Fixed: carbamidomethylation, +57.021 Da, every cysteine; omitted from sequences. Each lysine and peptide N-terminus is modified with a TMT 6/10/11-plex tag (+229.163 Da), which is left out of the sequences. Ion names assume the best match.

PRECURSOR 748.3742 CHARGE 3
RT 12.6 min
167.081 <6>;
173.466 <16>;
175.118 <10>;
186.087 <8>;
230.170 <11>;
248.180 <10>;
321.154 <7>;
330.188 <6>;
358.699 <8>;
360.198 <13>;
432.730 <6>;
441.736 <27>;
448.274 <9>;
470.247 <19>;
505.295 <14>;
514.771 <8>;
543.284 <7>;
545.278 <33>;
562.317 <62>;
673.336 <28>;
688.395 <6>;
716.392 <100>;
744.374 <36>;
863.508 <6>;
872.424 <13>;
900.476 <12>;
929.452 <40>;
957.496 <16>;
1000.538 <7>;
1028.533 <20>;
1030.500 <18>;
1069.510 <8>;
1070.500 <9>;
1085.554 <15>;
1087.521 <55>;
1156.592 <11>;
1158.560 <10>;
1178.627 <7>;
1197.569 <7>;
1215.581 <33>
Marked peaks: 175.12 [y1 +R] | 360.20 [y3 +GQ] | 545.28 [y5 +GQ] | 673.34 [y6 +Q] | 744.37 [y7 +A] | 872.42 [y8 +Q] | 929.45 [y9 +G] | 1030.50 [y10 +T] | 1087.52 [y11 +G] | 1158.56 [y12 +A] | 1215.58 [y13 +G] | 448.27 [b2 +FA] | 505.30 [b3 +G] | 562.32 [b4 +G] | 716.39 [b6 +PG] | 900.48 [b8 +PS] | 957.50 [b9 +G] | 1028.53 [b10 +A] | 1085.55 [b11 +G] | 1156.59 [b12 +A] | 470.25 [y4-H2O] | 1069.51 [y11-H2O] | 1070.50 [y11-NH3] | 1197.57 [y13-H2O] | 688.40 [a6] | 1000.54 [a10] | 186.09 [int. GQ] | 230.17 [tag ion]
Leading candidate: FAGGPGPSGAGAGTGQAQGQGQR [0.99]
Mods: only the fixed ones; Calculated mass: 2242.1042 Da; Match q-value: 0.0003; From protein: BRO1 domain-containing protein (CTHT_0020270, G0S3A2); Position in protein: 851-873; Measured neutral mass: 2242.101 Da; Order not fixed by the main ion series: F1-A2, P5-G6, P7-S8, G19-Q20, G21-Q22

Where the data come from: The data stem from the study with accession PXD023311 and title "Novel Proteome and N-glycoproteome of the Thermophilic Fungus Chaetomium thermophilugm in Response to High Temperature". In terms of species, the sample is from Thermochaetoides thermophila. Sample details: strain: CGMCC 3.17990; material: mycelium; medium: CCM medium; time: 3 days growth; temperature: 30, 50 and 55 °C mixed in one TMT set; fraction: 17. Digested with trypsin. Measured on Q Exactive Plus (HCD).